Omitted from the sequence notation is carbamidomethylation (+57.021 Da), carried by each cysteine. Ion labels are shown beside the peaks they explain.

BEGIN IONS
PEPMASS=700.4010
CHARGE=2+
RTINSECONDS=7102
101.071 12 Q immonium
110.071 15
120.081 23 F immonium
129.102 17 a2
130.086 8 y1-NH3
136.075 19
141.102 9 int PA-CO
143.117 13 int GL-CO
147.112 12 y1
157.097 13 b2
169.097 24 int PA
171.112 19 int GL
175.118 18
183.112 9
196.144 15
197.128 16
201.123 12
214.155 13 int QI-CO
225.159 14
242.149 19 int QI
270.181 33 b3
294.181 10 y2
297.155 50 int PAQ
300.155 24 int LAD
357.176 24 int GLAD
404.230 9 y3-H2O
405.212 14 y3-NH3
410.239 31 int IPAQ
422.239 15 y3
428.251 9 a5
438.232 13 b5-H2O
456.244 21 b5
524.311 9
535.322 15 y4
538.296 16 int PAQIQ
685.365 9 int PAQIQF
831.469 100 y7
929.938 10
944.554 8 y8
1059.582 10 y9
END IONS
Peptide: VGLADIPAQIQFK - 99%
Modified residues: none
Molecular formula: C65H106N16O18
Mass error: +0.2 ppm
Explained intensity: 81%
Bonds covered: 9 of 12
Precursor neutral mass: 1398.787 Da
Stretches of unproven order: V1-G2, P7-Q9

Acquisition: Protease used: trypsin. Setup: Q Exactive, HCD.